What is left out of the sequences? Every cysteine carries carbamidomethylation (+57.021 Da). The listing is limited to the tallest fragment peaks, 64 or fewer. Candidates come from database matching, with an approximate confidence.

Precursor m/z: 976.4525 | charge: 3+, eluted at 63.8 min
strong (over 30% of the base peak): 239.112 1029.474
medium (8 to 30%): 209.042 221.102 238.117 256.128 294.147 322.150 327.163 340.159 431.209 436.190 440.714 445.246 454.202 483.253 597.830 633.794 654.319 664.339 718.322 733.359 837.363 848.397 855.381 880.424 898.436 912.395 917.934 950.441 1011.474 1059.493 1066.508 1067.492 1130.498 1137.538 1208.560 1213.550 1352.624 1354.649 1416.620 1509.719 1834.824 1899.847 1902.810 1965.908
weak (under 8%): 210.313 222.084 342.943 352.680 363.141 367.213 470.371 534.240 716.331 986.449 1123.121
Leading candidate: THTNPLSFMPSAAGVGSAAAFGHSAEHM[Oxidation]K
Probability correct: 0.99
Modified residues: oxidation on M28
Error: -4.6 ppm
Matched intensity: 72%
Bond coverage: 14 of 28
Source protein: 2-oxoglutarate:ferredoxin oxidoreductase delta subunit (forD, A0A0K2G932)
Location: 225-253
Marked peaks:
b2 239.112
b9 1029.474
b3 340.159
b4-18 436.190
y11-64 1137.538
y14-64 1352.624
b8 898.436
b4 454.202
b9-18 1011.474
internal PSAAGV 483.253
y14 1416.620
internal PSA-18 238.117
b6 664.339
y8-64 848.397
y6-64 654.319
b8-18 880.424
internal PSAA 327.163
y6 718.322
b12-18^2 633.794
y2 294.147
y7 855.381
b7-18 733.359
y10 1130.498
b3-18 322.150
b2-18 221.102
y8 912.395
internal PSA 256.128
y21-64 1965.908
y7-18 837.363
b11 1213.550
b8-18^2 440.714
y3 431.209

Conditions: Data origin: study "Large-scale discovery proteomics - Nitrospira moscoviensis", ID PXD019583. Sample: Nitrospira moscoviensis. Experimental condition: run type: fraction series; strain: M-1; genome: NZ_CP011801.1; material: cells; medium: NOB mineral salts medium with nitrite; setting: membrane bioreactor, steady state; extract: soluble protein fraction, high pH reversed-phase fractionated; fraction: high pH fraction 7. enzyme=trypsin. These spectra were measured on Q Exactive.